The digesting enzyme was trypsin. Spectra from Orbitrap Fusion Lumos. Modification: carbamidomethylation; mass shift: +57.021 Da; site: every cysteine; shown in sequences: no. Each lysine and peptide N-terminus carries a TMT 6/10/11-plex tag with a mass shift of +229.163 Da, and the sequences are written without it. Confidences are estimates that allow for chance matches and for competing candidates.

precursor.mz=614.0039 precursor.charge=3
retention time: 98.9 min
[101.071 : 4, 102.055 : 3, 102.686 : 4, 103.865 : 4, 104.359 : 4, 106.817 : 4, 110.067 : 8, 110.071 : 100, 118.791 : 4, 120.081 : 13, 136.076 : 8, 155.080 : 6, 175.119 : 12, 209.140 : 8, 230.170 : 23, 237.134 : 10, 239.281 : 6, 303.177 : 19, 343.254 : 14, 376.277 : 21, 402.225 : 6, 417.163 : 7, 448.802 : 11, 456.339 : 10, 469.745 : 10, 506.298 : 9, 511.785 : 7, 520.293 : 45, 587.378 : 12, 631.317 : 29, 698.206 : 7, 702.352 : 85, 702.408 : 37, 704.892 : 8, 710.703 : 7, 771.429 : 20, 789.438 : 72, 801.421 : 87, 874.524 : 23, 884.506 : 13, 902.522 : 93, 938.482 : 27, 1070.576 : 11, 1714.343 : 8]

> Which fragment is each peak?
y1 +R = 175.119, y2 +Q = 303.177, y5 +AQE = 631.317, y6 +A = 702.352, y7 +V = 801.421, y8 +H = 938.482, y8++ = 469.745, b1 +L = 343.254, b2 +I = 456.339, b3 +M = 587.378, b4 +D = 702.408, b5 +S = 789.438, b6 +L = 902.522, b7++ +H = 520.293, b11++ = 704.892, b5-H2O = 771.429, b6-H2O = 884.506, a6 = 874.524, int HV-CO = 209.140, int HV = 237.134, immonium Q = 101.071, immonium E = 102.055, immonium H = 110.071, tag ion = 230.170

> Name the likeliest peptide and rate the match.
LIMDSLHVAAQEQR
ID confidence: 99%

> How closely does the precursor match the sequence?
Error in ppm: +1.3 (calculated m/z 614.0031).

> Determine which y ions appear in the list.
y1, y2, y5, y6, y7 and y8.